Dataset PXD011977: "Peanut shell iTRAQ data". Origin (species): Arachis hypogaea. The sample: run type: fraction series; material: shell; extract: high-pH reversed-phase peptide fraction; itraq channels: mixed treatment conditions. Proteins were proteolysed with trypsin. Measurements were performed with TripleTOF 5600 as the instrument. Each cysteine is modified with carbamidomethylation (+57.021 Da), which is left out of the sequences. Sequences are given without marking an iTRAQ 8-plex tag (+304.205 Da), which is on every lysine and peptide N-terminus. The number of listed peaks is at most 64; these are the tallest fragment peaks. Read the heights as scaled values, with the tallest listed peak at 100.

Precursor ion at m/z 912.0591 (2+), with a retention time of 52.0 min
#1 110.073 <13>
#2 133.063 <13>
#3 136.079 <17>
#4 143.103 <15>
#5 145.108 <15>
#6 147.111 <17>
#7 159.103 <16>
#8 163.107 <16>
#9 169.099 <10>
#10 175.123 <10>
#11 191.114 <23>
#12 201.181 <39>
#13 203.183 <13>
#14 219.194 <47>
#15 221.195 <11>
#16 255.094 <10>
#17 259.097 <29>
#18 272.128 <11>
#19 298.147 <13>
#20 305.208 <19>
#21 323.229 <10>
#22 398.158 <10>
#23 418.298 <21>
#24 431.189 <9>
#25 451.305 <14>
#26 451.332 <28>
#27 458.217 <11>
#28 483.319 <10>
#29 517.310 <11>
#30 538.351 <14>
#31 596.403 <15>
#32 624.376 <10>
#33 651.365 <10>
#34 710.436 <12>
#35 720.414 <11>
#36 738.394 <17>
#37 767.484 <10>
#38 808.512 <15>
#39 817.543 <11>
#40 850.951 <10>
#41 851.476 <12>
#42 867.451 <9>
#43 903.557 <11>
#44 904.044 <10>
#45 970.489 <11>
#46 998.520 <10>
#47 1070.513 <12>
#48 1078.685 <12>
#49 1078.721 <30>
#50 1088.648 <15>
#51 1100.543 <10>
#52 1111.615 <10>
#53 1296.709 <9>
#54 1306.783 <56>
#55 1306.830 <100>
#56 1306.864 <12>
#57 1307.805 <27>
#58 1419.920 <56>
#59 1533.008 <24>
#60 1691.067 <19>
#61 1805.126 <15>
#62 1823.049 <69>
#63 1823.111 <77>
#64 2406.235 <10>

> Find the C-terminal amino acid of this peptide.
Asparagine, symbol N.

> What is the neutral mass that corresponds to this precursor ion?
Result 1822.104 Da; calc: (m/z − 1.00728) × 2.

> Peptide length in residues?
11 amino acid residues.

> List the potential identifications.
KVELLDLLTGN - 99%

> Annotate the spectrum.
1306.830 b6
1419.920 b7
1078.721 b4
1533.008 b8
1691.067 b10
596.403 b5 2+
808.512 b9-H2O 2+
133.063 y1
517.310 y5
903.557 parent-NH3 2+
817.543 b9 2+